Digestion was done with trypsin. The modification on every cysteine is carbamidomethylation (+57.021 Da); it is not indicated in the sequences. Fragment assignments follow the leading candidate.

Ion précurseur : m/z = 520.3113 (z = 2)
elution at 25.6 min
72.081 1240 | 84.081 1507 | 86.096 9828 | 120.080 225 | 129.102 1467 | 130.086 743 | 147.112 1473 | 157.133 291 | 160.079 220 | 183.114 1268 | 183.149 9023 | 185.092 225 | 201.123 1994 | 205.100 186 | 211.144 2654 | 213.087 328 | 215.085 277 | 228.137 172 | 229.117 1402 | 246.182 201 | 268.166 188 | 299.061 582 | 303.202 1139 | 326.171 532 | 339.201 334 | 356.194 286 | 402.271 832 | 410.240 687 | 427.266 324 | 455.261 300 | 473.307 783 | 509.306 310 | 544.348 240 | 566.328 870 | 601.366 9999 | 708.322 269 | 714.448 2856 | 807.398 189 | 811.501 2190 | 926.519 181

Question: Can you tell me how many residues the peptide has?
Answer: The peptide is 11 residues long.

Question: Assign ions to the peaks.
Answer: y1 (147.11); y2 (246.18); y3 (303.20); y4 (402.27); y5 (473.31); y6 (544.35); y7 (601.37); y8 (714.45); y9 (811.50); b2 (229.12); b3 (326.17); y1-H2O (129.10); y1-NH3 (130.09); a2 (201.12); internal PI-CO (183.15); internal DP-CO (185.09); internal PI (211.14); internal DP (213.09); internal PIG (268.17); internal PIGA (339.20); internal PIGAA (410.24); internal PIGAAV (509.31); imm. V (72.08); imm. K-NH3 (84.08); imm. L/I (86.10)

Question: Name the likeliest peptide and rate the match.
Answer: IDPIGAAVGVK
Estimated probability: 99%

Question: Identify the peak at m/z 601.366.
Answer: That peak, m/z 601.366, is y7: the last 7 residues (GAAVGVK), charge 1+.

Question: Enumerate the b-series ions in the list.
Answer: b2 and b3.

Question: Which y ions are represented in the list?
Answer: y1, y2, y3, y4, y5, y6, y7, y8 and y9.